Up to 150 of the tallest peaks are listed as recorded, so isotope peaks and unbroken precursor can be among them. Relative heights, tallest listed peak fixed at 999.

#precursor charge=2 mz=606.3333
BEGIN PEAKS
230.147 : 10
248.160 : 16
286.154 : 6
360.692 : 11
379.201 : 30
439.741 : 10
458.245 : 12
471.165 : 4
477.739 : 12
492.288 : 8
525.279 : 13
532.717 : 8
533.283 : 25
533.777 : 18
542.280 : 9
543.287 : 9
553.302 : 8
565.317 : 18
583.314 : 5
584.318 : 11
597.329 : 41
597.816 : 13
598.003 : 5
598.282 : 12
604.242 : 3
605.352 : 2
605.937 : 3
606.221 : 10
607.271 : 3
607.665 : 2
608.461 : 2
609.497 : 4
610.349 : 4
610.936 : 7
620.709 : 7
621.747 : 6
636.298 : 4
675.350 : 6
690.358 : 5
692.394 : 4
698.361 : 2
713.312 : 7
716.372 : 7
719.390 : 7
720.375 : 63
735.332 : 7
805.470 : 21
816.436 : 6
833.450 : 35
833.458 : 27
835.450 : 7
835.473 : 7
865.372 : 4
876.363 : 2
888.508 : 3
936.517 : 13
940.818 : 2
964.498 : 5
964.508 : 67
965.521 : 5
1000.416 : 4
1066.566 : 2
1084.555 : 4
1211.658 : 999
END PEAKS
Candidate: REPISHIMTK (90%)
PTMs: none
Chemical formula: C52H90N16O15S
Error: +2.3 ppm
Matched intensity: 81%
Protein: CBS domain-containing protein (SAMN05444388_101878, A0A1M5HIM7)
Species: Flavobacterium johnsoniae
Measured neutral mass: 1210.652 Da
Residues whose order the peaks leave open: R1-E2, P3-I4
Peak identities:
- y2-H2O, 230.147
- y2, 248.160
- b2, 286.154
- b6^2, 360.692
- y3, 379.201
- y4, 492.288
- b9^2, 533.283
- b5-H2O, 565.317
- b5, 583.314
- prec-H2O^2, 597.329
- prec-NH3^2, 597.816
- y6-H2O, 698.361
- y6, 716.372
- b6, 720.375
- a7, 805.470
- b7-NH3, 816.436
- b7, 833.458
- b8, 964.508
- prec, 1211.658

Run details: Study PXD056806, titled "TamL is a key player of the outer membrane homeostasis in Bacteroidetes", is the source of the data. Species of origin: Flavobacterium johnsoniae. Recorded for this sample: medium: CYE medium. The protein sample was treated with trypsin for digestion. The measurements were made on timsTOF Pro.